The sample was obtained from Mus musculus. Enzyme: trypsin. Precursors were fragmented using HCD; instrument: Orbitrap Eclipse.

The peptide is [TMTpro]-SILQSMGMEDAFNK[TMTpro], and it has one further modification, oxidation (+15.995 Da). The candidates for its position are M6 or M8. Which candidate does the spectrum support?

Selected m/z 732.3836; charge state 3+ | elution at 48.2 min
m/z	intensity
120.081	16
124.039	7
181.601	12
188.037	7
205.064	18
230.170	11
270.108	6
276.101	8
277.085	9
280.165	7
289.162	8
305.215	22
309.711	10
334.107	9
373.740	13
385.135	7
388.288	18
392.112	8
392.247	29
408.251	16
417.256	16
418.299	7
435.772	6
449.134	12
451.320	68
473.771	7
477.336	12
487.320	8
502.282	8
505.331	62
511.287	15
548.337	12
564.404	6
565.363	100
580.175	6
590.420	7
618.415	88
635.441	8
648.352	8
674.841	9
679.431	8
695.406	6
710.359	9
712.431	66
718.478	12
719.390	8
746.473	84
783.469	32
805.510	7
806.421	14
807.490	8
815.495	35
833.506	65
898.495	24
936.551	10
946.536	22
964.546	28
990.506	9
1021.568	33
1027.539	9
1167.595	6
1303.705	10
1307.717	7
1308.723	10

The fragment evidence, b6+ at 964.546 and b7+ at 1021.568, agrees with M8 but not with M6. The modification lies on M8, hence [TMTpro]-SILQSMGM[Oxidation]EDAFNK[TMTpro].

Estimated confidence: secure
Fragment annotation:
y1+ 451.320
y2+ 565.363
y3+ 712.431
y4+ 783.469
y5+ 898.495
y6+ 1027.539
b1+ 392.247
b2+ 505.331
b3+ 618.415
b4+ 746.473
b5+ 833.506
b6+ 964.546
b7+ 1021.568
y2-NH3+ 548.337
y3-NH3+ 695.406
y8-CH4SO+ 1167.595
b2-H2O+ 487.320
b5-H2O+ 815.495
b6-H2O+ 946.536
a2+ 477.336
a3+ 590.420
a4+ 718.478
a5+ 805.510
a6+ 936.551
internal-GM[Oxidation] 205.064
internal-SMG 276.101
internal-M[Oxidation]E 277.085
internal-GM[Oxidation]E 334.107
internal-M[Oxidation]ED 392.112
internal-GM[Oxidation]ED 449.134
F immonium 120.081
intact tag 305.215
Probable second peptide in the scan: [TMTpro]-DIDASPSPLSVQDLK[TMTpro] [z=3] - y2+ 564.404, b3+ 648.352, y3+ 679.431, b4+ 719.390, b5+ 806.421, y4+ 807.490, b7+ 990.506